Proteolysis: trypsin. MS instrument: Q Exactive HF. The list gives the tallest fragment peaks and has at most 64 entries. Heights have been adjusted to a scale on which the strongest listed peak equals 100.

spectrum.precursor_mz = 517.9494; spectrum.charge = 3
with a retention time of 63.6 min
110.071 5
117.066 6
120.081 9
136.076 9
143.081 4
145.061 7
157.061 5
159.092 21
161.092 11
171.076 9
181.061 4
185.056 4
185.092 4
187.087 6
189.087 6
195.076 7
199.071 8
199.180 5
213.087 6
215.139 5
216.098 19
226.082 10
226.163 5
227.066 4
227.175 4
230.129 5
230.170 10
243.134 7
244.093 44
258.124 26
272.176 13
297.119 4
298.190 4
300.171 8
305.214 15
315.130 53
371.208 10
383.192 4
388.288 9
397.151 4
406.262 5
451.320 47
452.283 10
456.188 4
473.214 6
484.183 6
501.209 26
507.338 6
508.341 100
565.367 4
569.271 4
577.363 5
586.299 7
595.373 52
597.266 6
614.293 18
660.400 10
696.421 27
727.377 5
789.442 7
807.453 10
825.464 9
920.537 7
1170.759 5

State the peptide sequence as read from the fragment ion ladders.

The precursor m/z of 517.9494 at charge 3+ translates to a neutral mass of 1550.826 Da.

y series | from C-terminus | start H2O + H+ (19.018):
y1 451.320: +432.302 = K(+304.21)
y2 508.341: +57.021 = G
y3 595.373: +87.032 = S
y4 696.421: +101.048 = T
y5 825.464: +129.043 = E
Spacing between the final y ion and MH+: 726.37 = an unassigned stretch

For the b series, read from the N-terminus and start from a proton (1.007):
b2 244.093: +243.086 = a gap that fits D + Q, or E + N, or G + W (order open)
b3 315.130: +71.037 = A
b4 501.209: +186.079 = W
b5 614.293: +113.084 = L/I
b6 727.377: +113.084 = L/I

These steps get as far as (243.086 Da)AWLLETSGK(tmtpro), leaving the gaps open. Mass does not tell L from I, so L stands for either.

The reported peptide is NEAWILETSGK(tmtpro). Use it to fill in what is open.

NE weighs 243.086, for the gap of 243.086.
The whole peptide comes to 1550.827 Da, against 1550.826 measured.

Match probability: 99%
Peak identities: 117.066 int SG-28, 145.061 int SG, 159.092 immonium W, 161.092 int TS-28, 171.076 int TS-18, 189.087 int TS, 199.180 int IL-28, 215.139 int LE-28, 216.098 a2, 226.082 b2-18, 226.163 y1(2+), 227.066 b2-17, 227.175 int IL, 230.129 int AW-28, 243.134 int LE, 244.093 b2, 258.124 int AW, 272.176 int WI-28, 297.119 b3-18, 298.190 y3(2+), 300.171 int WI, 305.214 whole tag, 315.130 b3, 371.208 int AWI, 451.320 y1, 473.214 a4, 484.183 b4-17, 501.209 b4, 508.341 y2, 577.363 y3-18, 586.299 a5, 595.373 y3, 597.266 b5-17, 614.293 b5, 696.421 y4, 727.377 b6, 807.453 y5-18, 825.464 y5, 920.537 y6-18